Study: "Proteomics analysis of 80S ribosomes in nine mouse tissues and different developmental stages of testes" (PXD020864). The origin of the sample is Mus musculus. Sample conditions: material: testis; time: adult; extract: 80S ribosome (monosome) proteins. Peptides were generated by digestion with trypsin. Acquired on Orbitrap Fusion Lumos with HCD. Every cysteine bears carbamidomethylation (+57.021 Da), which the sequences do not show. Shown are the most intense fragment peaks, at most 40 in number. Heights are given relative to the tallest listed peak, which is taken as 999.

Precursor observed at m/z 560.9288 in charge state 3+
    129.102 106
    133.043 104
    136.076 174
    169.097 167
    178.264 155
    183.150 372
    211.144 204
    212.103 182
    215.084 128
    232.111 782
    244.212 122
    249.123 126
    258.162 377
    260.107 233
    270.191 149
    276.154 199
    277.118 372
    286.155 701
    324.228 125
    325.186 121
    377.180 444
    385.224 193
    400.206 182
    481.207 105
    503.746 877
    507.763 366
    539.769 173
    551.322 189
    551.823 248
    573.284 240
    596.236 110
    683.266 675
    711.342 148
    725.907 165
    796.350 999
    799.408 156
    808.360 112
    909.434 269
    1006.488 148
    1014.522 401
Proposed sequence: CVFEMPNENDKLGK (0.60); or none of these (0.40)
Precursor neutral mass: 1679.765 Da
Ion assignments:
1014.522	y9
507.763	y9^2+
573.284	y10^2+
711.342	y12^2+
260.107	b2
129.102	y1-H2O
133.043	a1
232.111	a2